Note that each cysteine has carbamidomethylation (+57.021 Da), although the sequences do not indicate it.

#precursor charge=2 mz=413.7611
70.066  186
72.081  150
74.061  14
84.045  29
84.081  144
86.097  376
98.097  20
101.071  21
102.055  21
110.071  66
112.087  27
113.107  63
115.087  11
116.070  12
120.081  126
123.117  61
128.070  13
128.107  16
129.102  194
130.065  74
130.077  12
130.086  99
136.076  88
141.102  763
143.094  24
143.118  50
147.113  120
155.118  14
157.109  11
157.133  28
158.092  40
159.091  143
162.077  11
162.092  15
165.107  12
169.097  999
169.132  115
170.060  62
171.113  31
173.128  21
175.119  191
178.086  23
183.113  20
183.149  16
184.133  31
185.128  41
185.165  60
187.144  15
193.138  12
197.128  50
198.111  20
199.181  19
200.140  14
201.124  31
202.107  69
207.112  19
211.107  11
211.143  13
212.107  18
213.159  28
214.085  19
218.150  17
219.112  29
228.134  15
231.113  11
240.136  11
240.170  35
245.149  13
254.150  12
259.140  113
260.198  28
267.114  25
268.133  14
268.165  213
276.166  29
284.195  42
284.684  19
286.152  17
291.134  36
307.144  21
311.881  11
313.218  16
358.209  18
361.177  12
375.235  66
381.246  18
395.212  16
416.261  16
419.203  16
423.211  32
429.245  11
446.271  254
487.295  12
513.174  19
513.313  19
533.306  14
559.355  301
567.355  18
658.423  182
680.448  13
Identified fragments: 175.12 y1+; 276.17 y2+; 375.24 y3+; 446.27 y4+; 559.36 y5+; 658.42 y6+; 169.10 b2+; 268.17 b3+; 381.25 b4+; 157.11 y1-H2O+; 158.09 y1-NH3+; 259.14 y2-NH3+; 358.21 y3-NH3+; 429.25 y4-NH3+; 70.07 a1+; 141.10 a2+; 240.17 a3+; 143.12 int(AV-CO); 157.13 int(IA-CO); 171.11 int(AV); 173.13 int(VT-CO); 183.11 int(VT-H2O); 185.13 int(IA); 185.17 int(VI-CO); 201.12 int(VT); 213.16 int(VI); 284.20 int(AVI); 72.08 immonium V; 74.06 immonium T; 86.10 immonium L/I; 112.09 immonium R-NH3
Best hit: (+26)-AAVIAVTR
Certainty: 0.85
Modified residues: an acetaldehyde adduct on the N-terminus
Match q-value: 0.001
Source protein: Pyruvate kinase PKLR (Pklr, P53657)
Protein positions: 491-498
Residues the ladder does not order: A1-A2

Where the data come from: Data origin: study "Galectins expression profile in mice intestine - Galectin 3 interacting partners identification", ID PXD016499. Species: Mus musculus. Sample conditions: strain: C57BL/6; material: jejunum enterocytes. The peptides result from digestion with trypsin. Precursor fragmentation: HCD.